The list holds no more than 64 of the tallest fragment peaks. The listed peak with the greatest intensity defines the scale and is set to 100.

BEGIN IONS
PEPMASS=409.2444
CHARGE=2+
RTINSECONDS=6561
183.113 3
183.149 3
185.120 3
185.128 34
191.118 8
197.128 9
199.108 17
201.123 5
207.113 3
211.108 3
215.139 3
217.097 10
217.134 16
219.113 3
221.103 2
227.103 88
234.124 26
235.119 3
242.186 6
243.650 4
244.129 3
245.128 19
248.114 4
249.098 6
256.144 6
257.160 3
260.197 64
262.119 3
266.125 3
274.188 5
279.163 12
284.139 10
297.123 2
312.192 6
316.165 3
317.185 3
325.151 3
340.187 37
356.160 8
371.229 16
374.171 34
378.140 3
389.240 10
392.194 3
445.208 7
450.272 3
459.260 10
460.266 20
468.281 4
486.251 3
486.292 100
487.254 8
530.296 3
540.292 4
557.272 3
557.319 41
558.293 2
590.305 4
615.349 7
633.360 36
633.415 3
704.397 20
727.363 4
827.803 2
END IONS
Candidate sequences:
  LAFPEIK [0.99]
Modified residues: none | Mass error: -0.4 ppm | Intensity explained: 51% | Bond coverage: 5 of 6 | Neutral mass: 816.474 Da | Order taken from the database: I6-K7
Peak assignments:
185.128: b2
242.186: y2-18
243.650: y4^2
260.197: y2
316.165: int(AFP)
317.185: y5^2
340.187: int(PEI)
356.160: int(FPE-18)
371.229: y3-18
374.171: int(FPE)
389.240: y3
445.208: int(AFPE)
468.281: y4-18
486.292: y4
487.254: int(FPEI)
530.296: a5
558.293: b5
615.349: y5-18
633.360: y5
704.397: y6

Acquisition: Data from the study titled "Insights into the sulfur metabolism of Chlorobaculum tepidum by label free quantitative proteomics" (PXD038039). organism=Chlorobaculum tepidum TLS. Sample conditions: material: whole cell lysate; time: 40 hours post incubation. The enzyme used for digestion was trypsin. Fragment ions were generated by HCD.